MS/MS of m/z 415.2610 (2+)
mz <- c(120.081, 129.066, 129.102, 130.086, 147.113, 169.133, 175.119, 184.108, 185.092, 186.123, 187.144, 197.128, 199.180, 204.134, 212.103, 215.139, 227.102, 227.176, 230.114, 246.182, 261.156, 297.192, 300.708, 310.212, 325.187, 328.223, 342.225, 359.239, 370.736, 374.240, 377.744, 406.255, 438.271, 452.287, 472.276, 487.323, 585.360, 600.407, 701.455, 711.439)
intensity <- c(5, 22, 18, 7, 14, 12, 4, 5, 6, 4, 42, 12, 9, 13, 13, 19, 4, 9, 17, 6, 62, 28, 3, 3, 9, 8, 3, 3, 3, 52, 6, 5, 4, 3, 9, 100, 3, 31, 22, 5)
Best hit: GATILLGGK
Confidence in the match: 99%
Other contenders: none found
PTMs: none
Monoisotopic mass: 828.5069 Da
Precursor error: +0.7 ppm
Matched intensity: 85%
Fragment ions:
- b2, 129.07
- y1-H2O, 129.10
- y1-NH3, 130.09
- y1, 147.11
- y2-H2O, 186.12
- TI-CO internal, 187.14
- TI-H2O internal, 197.13
- IL-CO internal, 199.18
- y2, 204.13
- b3-H2O, 212.10
- TI internal, 215.14
- IL internal, 227.18
- b3, 230.11
- y3, 261.16
- y6++, 300.71
- TIL-H2O internal, 310.21
- b4-H2O, 325.19
- TIL internal, 328.22
- y7-H2O++, 342.23
- y4, 374.24
- y8-H2O++, 377.74
- prec-H2O++, 406.26
- b5-H2O, 438.27
- y5, 487.32
- y6, 600.41
- y7, 701.46

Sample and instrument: Proteolytic enzyme: trypsin. Acquisition details: instrument Orbitrap Exploris 480, fragmentation HCD.